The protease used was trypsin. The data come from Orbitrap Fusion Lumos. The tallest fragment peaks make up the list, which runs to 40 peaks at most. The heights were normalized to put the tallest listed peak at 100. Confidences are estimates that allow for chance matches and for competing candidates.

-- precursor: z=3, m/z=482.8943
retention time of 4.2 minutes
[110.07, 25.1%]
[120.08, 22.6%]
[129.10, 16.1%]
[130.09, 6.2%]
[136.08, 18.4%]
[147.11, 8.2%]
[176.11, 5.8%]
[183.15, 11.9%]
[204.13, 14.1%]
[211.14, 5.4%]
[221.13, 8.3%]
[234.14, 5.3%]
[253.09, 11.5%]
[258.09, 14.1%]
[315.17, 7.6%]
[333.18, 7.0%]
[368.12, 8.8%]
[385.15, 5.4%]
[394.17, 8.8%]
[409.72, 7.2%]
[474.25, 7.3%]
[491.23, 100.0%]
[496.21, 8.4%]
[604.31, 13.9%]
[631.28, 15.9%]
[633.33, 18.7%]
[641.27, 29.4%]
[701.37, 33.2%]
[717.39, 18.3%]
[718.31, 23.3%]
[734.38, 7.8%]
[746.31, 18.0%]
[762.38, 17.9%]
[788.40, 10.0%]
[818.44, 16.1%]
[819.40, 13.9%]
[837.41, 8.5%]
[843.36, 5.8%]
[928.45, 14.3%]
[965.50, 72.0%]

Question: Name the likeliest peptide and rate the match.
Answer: HDDKYSPLPC(cam)SK
Confidence: 99%

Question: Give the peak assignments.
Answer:
imm H	110.07
y1-H2O	129.10
y1-NH3	130.09
imm Y	136.08
y1	147.11
int. PL-CO	183.15
int. PL	211.14
y2	234.14
b2	253.09
int. PC(cam)	258.09
b3	368.12
y3	394.17
y4	491.23
b4	496.21
y5	604.31
b5-H2O	641.27
y6	701.37
a6	718.31
b6	746.31
y7	788.40
b7	843.36

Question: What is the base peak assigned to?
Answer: m/z 491.23 corresponds to y4, i.e. the last 4 residues (PCSK), charge 1+.

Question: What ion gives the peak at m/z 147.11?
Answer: The ion observed at m/z 147.11 is y1. It represents the last residue (K), charge 1+.